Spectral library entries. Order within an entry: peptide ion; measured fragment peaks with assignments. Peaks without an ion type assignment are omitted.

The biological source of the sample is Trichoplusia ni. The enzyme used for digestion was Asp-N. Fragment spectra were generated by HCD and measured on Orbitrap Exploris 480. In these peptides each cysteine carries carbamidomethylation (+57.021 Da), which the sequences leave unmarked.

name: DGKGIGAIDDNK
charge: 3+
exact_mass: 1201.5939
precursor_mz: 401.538
mz: [491.210, 129.103, 261.156, 599.316, 604.293, 528.279, 244.128, 376.183, 358.172, 147.113, 356.228]
rel: [100, 63, 59, 53, 36, 26, 25, 24, 22, 19, 17]
ann: ["y4", "y1-H2O", "y2", "b7", "y5", "b6", "y2-NH3", "y3", "b4", "y1", "internal GKGI"]
Chance of being right: 99%

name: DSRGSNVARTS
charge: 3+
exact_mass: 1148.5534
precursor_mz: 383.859
mz: [434.236, 617.264, 363.199, 533.306, 589.269, 600.238, 503.220, 485.212, 509.258, 207.098, 474.253, 228.146, 388.195, 475.226, 175.071, 416.225, 465.740, 346.174, 415.205, 416.190, 243.109, 463.726, 359.166]
rel: [100, 54, 22, 13, 11, 10, 10, 6, 6, 6, 5, 5, 5, 4, 4, 3, 3, 3, 3, 3, 3, 3, 2]
ann: ["y4", "b6", "y3", "y5", "a6", "b6-NH3", "b5", "b5-H2O", "y10-NH3++", "y2", "y9++", "internal AR", "a4", "a5", "a2", "y4-H2O", "y9-NH3++", "y3-NH3", "internal RGSN", "b4", "b5-H2O++", "b9-NH3++", "b3"]
Chance of being right: 99%

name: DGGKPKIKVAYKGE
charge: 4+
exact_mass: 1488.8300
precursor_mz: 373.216
mz: [566.840, 567.279, 459.276, 458.942, 333.177, 496.241, 666.347, 378.229, 292.166, 136.076, 145.061, 148.061, 339.240, 467.333, 794.444, 397.725, 439.934, 205.082, 130.050, 454.267, 566.403, 518.314, 907.525, 368.962, 173.056, 368.712, 462.273]
rel: [100, 67, 66, 63, 61, 56, 42, 39, 38, 31, 26, 25, 24, 22, 18, 18, 17, 15, 14, 13, 13, 12, 12, 11, 11, 9, 9]
ann: ["y10++", "y5", "y13+++ M+1", "y13+++", "y3", "y4", "y6", "y10+++", "b6++", "imm(Y)", "a2", "y1", "internal PKI", "internal KPKI", "y7", "y7++", "y12+++", "y2", "y1-H2O", "y8++", "internal PKIKV", "y9++", "y8", "precursor-NH3++++", "b2", "precursor-H2O++++", "internal KVAY"]
Chance of being right: 99%